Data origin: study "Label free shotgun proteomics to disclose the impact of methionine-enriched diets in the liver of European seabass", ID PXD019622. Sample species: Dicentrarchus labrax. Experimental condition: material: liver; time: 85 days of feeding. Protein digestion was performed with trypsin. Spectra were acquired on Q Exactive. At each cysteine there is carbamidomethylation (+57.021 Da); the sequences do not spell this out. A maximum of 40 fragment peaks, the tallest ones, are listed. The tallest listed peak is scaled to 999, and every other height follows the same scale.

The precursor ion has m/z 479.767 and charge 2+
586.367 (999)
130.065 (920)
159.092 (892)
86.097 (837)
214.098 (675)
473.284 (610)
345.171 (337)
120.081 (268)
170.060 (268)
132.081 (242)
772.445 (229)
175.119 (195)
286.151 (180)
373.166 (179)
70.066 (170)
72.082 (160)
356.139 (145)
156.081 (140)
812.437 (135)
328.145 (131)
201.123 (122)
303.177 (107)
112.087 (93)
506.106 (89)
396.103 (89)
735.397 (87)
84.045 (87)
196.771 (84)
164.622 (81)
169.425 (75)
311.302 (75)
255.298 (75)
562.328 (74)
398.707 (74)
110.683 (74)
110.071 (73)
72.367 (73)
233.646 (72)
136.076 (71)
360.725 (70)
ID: WWLGLQR 0.99
Mods: none; Formula: C47H67N13O9; Calculated mass: 957.5185 Da; Intensity explained: 51%
Peak assignments:
586.367 (999) "y5"
130.065 (920) "?"
159.092 (892) "imm W"
86.097 (837) "imm L/I"
214.098 (675) "?"
473.284 (610) "y4"
345.171 (337) "a2"
120.081 (268) "?"
170.060 (268) "?"
132.081 (242) "?"
772.445 (229) "y6"
175.119 (195) "y1"
286.151 (180) "y2-NH3"
373.166 (179) "b2"
70.066 (170) "?"
72.082 (160) "?"
356.139 (145) "?"
156.081 (140) "?"
812.437 (135) "?"
328.145 (131) "?"
201.123 (122) "?"
303.177 (107) "y2"
112.087 (93) "imm R-NH3"
506.106 (89) "?"
396.103 (89) "?"
735.397 (87) "?"
84.045 (87) "imm Q-NH3"
196.771 (84) "?"
164.622 (81) "?"
169.425 (75) "?"
311.302 (75) "?"
255.298 (75) "?"
562.328 (74) "?"
398.707 (74) "?"
110.683 (74) "?"
110.071 (73) "?"
72.367 (73) "?"
233.646 (72) "?"
136.076 (71) "?"
360.725 (70) "?"